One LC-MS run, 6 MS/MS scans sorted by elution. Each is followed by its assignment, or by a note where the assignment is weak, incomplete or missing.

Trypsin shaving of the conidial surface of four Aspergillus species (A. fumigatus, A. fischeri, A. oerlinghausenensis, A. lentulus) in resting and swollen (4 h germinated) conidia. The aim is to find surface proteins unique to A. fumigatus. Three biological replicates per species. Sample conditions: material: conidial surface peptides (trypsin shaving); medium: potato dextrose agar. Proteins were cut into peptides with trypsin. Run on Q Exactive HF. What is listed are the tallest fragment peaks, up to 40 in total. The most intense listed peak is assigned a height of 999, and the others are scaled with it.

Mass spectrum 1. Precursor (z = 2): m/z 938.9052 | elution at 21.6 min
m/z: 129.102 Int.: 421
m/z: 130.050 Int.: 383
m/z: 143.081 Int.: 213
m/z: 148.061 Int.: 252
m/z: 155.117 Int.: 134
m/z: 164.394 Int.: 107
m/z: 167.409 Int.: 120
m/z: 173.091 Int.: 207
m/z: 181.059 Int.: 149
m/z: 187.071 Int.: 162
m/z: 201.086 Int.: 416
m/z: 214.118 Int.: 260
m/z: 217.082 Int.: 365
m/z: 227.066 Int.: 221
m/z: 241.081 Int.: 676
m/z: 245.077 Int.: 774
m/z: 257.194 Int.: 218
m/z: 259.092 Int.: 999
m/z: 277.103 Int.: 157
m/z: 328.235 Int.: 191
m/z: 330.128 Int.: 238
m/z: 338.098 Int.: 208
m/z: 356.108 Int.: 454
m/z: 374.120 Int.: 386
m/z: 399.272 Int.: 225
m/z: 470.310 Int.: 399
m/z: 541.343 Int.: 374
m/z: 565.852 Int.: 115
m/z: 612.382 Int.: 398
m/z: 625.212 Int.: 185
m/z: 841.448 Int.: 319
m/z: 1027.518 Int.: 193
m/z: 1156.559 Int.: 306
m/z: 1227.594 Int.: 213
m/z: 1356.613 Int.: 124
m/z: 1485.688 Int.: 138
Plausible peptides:
* KKAAAAAGGDGEEAEEDEE (99%)
Molecular formula: C74H117N21O36
Residues the ladder does not order: G8-D10, G11-E12
Ion assignments: 130.050 [y1-H2O] | 143.081 [AA internal] | 148.061 [y1] | 173.091 [EA-CO internal] | 187.071 [GE internal] | 201.086 [EA internal] | 214.118 [AAA internal] | 217.082 [ED-CO internal] | 227.066 [ED-H2O internal] | 245.077 [ED internal] | 257.194 [b2] | 259.092 [y2-H2O] | 277.103 [y2] | 328.235 [b3] | 330.128 [EEA internal] | 374.120 [y3-H2O] | 399.272 [b4] | 470.310 [b5] | 541.343 [b6] | 612.382 [b7] | 841.448 [b10] | 1027.518 [b12] | 1156.559 [b13] | 1227.594 [b14] | 1485.688 [b16]

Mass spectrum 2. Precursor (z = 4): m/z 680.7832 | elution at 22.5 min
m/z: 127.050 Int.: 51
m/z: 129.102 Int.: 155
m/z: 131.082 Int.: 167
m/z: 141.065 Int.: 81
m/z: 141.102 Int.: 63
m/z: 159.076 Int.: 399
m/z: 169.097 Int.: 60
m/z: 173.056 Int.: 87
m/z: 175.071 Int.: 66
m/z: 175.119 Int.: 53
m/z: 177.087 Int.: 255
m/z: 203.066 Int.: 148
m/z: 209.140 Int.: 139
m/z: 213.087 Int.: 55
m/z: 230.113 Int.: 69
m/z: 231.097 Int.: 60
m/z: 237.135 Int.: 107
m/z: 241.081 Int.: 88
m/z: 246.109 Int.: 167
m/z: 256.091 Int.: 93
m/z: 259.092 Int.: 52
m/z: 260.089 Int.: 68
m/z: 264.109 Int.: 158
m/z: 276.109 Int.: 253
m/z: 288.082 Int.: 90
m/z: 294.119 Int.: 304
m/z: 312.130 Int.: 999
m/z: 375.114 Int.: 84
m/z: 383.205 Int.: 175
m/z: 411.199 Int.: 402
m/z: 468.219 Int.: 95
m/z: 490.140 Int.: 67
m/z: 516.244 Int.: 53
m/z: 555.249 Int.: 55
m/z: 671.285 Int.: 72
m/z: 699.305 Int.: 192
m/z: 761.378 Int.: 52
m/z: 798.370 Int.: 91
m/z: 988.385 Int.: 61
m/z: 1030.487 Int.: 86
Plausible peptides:
* SSHVGSSGVNAGHRDEM[Oxidation]TADSDGDASAS (90%)
Molecular formula: C103H162N36O49S
Residues the ladder does not order: S7-G8, N10-D20, S21-S26, A27-S28
Ion assignments: 159.076 [y2-H2O] | 173.056 [DG internal] | 175.071 [b2] | 177.087 [y2] | 203.066 [DS internal] | 209.140 [HV-CO internal] | 230.113 [ASA internal] | 237.135 [HV internal] | 246.109 [y3-H2O] | 260.089 [SDG internal] | 288.082 [DGD internal] | 294.119 [b3-H2O] | 312.130 [b3] | 375.114 [DSDG internal] | 383.205 [a4] | 411.199 [b4] | 468.219 [b5] | 555.249 [b6] | 671.285 [b20(3+)] | 699.305 [b8] | 798.370 [b9]

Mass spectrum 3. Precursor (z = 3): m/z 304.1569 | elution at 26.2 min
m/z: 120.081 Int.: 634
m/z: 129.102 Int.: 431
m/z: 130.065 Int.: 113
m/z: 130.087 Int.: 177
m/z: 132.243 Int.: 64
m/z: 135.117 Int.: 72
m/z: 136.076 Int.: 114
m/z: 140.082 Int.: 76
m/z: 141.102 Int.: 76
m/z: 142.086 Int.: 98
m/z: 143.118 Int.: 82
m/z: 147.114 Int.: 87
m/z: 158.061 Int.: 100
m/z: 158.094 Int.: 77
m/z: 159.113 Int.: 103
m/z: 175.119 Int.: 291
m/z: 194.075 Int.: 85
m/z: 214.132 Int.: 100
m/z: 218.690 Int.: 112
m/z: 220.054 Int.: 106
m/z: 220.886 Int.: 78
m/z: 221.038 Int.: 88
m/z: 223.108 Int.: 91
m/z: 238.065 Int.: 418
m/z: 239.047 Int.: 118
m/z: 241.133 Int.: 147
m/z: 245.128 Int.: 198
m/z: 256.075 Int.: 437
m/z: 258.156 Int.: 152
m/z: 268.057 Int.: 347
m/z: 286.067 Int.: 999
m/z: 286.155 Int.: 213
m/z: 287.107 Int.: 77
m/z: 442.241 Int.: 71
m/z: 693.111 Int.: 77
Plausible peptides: not identified

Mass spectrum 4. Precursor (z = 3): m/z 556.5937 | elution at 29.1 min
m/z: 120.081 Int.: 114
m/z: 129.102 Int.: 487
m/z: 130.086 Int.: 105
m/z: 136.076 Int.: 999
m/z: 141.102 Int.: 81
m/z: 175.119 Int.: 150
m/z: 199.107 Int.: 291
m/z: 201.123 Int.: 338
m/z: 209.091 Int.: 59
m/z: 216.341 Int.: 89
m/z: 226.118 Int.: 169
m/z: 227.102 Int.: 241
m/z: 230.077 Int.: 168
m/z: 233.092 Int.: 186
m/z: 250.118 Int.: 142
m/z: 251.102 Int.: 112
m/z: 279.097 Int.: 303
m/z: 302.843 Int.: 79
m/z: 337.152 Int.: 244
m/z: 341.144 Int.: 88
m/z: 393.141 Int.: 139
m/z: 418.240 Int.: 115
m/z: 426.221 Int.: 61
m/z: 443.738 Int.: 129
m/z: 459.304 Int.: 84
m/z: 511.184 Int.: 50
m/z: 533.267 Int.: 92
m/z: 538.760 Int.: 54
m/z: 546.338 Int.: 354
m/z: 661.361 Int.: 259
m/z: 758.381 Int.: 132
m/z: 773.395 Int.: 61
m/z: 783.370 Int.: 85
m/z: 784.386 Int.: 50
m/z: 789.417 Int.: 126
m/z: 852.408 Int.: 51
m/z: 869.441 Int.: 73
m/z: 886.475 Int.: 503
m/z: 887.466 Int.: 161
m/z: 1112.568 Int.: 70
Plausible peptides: no peptide assigned

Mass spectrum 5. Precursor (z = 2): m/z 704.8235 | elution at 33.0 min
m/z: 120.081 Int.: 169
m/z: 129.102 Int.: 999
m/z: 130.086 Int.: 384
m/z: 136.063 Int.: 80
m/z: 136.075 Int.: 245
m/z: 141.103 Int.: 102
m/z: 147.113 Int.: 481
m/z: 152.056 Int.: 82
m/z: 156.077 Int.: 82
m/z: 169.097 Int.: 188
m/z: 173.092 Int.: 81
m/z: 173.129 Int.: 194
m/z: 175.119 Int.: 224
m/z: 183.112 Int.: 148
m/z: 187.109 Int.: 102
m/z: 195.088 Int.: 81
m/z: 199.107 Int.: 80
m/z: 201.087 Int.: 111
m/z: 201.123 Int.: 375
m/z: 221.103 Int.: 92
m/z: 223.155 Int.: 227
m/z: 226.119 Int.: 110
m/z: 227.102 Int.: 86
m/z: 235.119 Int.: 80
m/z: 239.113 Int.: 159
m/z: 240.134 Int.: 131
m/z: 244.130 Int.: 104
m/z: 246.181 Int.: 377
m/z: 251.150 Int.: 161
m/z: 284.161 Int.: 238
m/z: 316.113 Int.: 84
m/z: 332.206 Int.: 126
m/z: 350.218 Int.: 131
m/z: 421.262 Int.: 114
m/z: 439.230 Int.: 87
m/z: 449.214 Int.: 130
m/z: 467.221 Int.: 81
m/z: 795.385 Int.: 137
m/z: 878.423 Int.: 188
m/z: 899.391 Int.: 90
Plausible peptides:
* EVTHM[Oxidation]SFDAEVK (90%)
Molecular formula: C60H93N15O22S
Residues the ladder does not order: E1-H4, S6-E10
Ion assignments: 120.081 [immonium F] | 129.102 [y1-H2O] | 130.086 [y1-NH3] | 147.113 [y1] | 201.123 [a2] | 246.181 [y2] | 316.113 [DAE internal] | 439.230 [a4] | 449.214 [b4-H2O] | 467.221 [b4] | 795.385 [y7] | 878.423 [y8-CH4SO] | 899.391 [b8-CH4SO]

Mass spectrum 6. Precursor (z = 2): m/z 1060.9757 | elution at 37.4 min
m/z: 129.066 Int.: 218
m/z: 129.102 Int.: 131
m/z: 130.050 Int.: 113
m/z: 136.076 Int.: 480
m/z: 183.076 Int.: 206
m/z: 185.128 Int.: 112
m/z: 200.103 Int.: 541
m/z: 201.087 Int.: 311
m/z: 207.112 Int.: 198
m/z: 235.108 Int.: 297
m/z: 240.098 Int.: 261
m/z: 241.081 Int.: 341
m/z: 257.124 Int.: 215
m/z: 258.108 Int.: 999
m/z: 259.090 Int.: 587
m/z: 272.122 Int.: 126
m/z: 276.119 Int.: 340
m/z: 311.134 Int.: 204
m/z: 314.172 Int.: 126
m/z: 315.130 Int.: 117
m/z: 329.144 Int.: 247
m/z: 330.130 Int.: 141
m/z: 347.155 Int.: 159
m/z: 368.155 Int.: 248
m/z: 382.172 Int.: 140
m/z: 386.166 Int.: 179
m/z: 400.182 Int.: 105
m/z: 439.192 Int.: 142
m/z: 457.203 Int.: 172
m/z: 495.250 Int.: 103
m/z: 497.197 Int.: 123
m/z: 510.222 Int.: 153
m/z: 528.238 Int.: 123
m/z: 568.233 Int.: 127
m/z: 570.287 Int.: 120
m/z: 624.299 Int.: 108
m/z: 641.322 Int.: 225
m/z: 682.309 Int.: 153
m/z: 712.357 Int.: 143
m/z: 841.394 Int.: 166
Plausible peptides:
* IAEQQAAEGQEGAGAEAYAQE (45%)
* LAEQQAAEGQEGAGAEAYAQE (45%)
Ion assignments, assuming the first: 129.066 [GA internal] | 130.050 [y1-H2O] | 136.076 [immonium Y] | 183.076 [AE-H2O internal] | 185.128 [b2] | 200.103 [QA internal] | 201.087 [AE internal] | 207.112 [AY-CO internal] | 235.108 [AY internal] | 257.124 [QQ internal] | 258.108 [y2-H2O] | 259.090 [y2-NH3] | 272.122 [AAE internal] | 276.119 [y2] | 314.172 [b3] | 315.130 [EGQ internal] | 329.144 [y3-H2O] | 330.130 [y3-NH3] | 347.155 [y3] | 368.155 [EQQ-H2O internal] | 386.166 [EQQ internal] | 400.182 [QAAE internal] | 457.203 [AEQQ internal] | 510.222 [y4] | 570.287 [b5] | 624.299 [b6-NH3] | 641.322 [b6] | 712.357 [b7] | 841.394 [b8]